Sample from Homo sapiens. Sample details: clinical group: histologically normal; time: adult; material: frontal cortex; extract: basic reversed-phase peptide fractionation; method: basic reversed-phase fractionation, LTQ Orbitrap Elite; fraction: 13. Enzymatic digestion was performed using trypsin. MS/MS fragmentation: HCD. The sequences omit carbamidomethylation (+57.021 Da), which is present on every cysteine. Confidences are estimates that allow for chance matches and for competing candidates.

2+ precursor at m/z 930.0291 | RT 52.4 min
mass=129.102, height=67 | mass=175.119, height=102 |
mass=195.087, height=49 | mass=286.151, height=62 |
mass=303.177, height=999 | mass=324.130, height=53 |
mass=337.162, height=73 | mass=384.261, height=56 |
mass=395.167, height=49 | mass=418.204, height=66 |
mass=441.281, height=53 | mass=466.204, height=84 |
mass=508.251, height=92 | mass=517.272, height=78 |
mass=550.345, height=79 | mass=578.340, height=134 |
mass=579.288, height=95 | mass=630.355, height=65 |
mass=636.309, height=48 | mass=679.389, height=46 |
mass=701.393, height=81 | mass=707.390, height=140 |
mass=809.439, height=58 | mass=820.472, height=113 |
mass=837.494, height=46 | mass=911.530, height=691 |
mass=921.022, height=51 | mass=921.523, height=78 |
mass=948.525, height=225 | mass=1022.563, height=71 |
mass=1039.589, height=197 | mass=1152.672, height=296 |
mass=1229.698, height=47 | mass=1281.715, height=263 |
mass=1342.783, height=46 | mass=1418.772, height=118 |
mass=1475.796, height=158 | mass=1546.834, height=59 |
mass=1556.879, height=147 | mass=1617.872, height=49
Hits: {"KLAAGHELQPLAIVDQR": 0.99}
Precursor error: +0.6 ppm
Cleavages seen: 14 of 16
From protein: Gap junction alpha-1 protein (GJA1, P17302)
Taxon: Homo sapiens
Marked peaks: y1 = 175.119; GH internal = 195.087; y2-NH3 = 286.151; y2 = 303.177; GHE internal = 324.130; AAGH internal = 337.162; b4 = 384.261; AGHE internal = 395.167; y3 = 418.204; b5 = 441.281; HELQ internal = 508.251; y4 = 517.272; a6 = 550.345; b6 = 578.340; y5 = 630.355; a7 = 679.389; y6 = 701.393; b7 = 707.390; y15^2 = 809.439; b8 = 820.472; y8 = 911.530; precursor-H2O^2 = 921.022; precursor-NH3^2 = 921.523; b9 = 948.525; y9-NH3 = 1022.563; y9 = 1039.589; y10 = 1152.672; b12 = 1229.698; y11 = 1281.715; b13 = 1342.783; y12 = 1418.772; y13 = 1475.796; y14 = 1546.834; b15 = 1556.879; y15 = 1617.872